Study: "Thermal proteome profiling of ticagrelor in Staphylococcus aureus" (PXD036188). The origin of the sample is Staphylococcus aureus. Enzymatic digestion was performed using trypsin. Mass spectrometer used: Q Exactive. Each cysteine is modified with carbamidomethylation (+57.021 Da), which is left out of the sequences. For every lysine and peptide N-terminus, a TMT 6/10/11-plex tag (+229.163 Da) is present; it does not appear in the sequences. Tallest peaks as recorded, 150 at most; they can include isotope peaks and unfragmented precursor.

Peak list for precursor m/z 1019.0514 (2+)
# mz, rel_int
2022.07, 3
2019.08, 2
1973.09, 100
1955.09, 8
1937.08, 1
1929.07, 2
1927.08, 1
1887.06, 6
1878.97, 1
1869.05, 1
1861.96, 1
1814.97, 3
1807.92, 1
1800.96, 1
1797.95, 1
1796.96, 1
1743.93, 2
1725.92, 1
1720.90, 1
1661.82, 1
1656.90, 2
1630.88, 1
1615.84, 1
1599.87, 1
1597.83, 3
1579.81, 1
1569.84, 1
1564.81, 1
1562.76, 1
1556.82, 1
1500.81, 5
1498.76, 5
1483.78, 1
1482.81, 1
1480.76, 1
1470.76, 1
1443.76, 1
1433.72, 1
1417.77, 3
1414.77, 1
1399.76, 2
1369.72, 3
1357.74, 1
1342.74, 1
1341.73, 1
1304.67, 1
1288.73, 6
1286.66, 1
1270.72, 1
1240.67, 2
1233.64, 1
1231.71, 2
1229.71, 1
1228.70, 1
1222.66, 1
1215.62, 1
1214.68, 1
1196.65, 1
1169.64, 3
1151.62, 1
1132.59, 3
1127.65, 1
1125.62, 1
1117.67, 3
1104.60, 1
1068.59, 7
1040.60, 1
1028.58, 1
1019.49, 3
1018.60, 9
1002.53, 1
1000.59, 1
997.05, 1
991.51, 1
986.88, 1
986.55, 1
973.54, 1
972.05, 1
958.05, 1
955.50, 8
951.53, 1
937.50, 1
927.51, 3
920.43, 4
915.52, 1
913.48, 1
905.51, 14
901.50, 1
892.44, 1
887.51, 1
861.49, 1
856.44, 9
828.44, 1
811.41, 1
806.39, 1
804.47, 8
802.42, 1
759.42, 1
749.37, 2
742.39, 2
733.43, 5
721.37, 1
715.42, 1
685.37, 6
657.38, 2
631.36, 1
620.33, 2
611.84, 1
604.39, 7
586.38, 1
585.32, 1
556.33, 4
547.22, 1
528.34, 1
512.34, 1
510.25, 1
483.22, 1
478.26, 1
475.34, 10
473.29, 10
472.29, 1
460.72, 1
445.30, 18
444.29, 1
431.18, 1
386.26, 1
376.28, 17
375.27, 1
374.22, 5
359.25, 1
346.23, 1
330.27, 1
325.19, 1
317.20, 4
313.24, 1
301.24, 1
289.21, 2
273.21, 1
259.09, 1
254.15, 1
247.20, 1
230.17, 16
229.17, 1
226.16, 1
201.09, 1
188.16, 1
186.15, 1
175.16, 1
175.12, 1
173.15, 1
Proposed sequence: SGVM[+15.9949]EGNVITAEEVK (prob. 0.99)
Formula: C81[13C]8H151N19[15N]2O30S
Theoretical neutral mass: 2036.0866 Da
Precursor error: +0.8 ppm
Bond coverage: 13 of 14
From protein: Large ribosomal subunit protein uL10 (rplJ, P66048)
Organism: Staphylococcus aureus
Observed mass: 2036.088 Da
Fragment annotation:
m/z 230.17: tag ion
m/z 289.21: a1
m/z 317.20: b1
m/z 346.23: a2
m/z 359.25: y1-NH3
m/z 374.22: b2
m/z 376.28: y1
m/z 431.18: internal TAEE
m/z 445.30: a3
m/z 473.29: b3
m/z 475.34: y2
m/z 556.33: b4-CH4SO
m/z 586.38: y3-H2O
m/z 604.39: y3
m/z 620.33: b4
m/z 685.37: b5-CH4SO
m/z 715.42: y4-H2O
m/z 721.37: a5
m/z 733.43: y4
m/z 742.39: b6-CH4SO
m/z 749.37: b5
m/z 804.47: y5
m/z 806.39: b6
m/z 856.44: b7-CH4SO
m/z 887.51: y6-H2O
m/z 892.44: a7
m/z 905.51: y6
m/z 920.43: b7
m/z 955.50: b8-CH4SO
m/z 1000.59: y7-H2O
m/z 1068.59: b9-CH4SO
m/z 1104.60: a9
m/z 1117.67: y8
m/z 1132.59: b9
m/z 1169.64: b10-CH4SO
m/z 1214.68: y9-NH3
m/z 1215.62: b10-H2O
m/z 1231.71: y9
m/z 1233.64: b10
m/z 1240.67: b11-CH4SO
m/z 1270.72: y10-H2O
m/z 1286.66: b11-H2O
m/z 1288.73: y10
m/z 1304.67: b11
m/z 1369.72: b12-CH4SO
m/z 1399.76: y11-H2O
m/z 1417.77: y11
m/z 1433.72: b12
m/z 1498.76: b13-CH4SO
m/z 1500.81: y12-CH4SO
m/z 1562.76: b13
m/z 1564.81: y12
m/z 1597.83: b14-CH4SO
m/z 1599.87: y13-CH4SO
m/z 1656.90: y14-CH4SO
m/z 1661.82: b14
m/z 1720.90: y14